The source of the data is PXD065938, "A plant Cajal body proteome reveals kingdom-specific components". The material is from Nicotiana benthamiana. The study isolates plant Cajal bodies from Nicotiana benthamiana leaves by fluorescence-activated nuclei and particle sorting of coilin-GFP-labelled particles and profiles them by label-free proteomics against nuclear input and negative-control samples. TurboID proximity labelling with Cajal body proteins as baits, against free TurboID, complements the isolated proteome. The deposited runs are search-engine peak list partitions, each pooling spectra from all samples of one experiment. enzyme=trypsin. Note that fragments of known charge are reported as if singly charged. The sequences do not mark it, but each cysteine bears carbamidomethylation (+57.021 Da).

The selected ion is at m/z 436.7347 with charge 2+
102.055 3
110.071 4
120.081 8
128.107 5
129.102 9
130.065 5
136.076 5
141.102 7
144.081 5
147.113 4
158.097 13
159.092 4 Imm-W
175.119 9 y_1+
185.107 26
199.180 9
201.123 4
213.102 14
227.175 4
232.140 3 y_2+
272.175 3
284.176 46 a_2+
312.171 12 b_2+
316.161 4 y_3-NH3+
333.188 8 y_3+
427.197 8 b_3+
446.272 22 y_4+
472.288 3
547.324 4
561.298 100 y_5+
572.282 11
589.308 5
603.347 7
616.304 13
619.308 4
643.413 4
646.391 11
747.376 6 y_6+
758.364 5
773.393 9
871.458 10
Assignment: (+26)-VWDITGR, 0.85
Modified residues: an acetaldehyde adduct on the N-terminus
Calculated mass: 871.4552 Da
Share of listed intensity explained: 51%
Cleavages seen: 6 of 6
Order not fixed by the main ion series: none